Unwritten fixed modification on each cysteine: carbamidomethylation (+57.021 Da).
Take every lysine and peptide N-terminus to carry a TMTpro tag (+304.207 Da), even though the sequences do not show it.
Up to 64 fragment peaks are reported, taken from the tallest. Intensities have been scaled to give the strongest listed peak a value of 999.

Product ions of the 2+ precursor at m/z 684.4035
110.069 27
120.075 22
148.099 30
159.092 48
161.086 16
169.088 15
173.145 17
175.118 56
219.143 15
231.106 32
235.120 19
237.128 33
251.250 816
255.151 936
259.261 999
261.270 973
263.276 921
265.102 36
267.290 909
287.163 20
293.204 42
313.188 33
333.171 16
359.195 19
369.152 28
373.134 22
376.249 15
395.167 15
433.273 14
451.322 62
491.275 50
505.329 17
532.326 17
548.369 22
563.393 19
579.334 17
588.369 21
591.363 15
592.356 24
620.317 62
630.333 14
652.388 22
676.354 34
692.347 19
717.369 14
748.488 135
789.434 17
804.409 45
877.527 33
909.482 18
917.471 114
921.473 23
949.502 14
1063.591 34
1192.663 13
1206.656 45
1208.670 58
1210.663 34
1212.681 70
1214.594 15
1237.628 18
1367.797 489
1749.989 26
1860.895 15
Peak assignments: 451.322 is y1 +K; 748.488 is y4 +PSL; 877.527 is y5 +E; 376.249 is b1 +A; 491.275 is b2 +D; 620.317 is b3 +E; 717.369 is b4 +P; 804.409 is b5 +S; 1367.797 is precursor
Candidate sequences:
1) ADEPSLK - 90%
Theoretical neutral mass: 1366.7953 Da; Precursor mass error: -2.1 ppm; Intensity explained: 12%; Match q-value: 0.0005; Protein's organism: Cricetulus griseus; Neutral mass: 1366.792 Da

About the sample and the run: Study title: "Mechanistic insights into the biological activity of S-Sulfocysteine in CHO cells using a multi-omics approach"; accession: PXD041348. The origin of the sample is Cricetulus griseus. Digestion: trypsin. Data acquired on timsTOF Pro.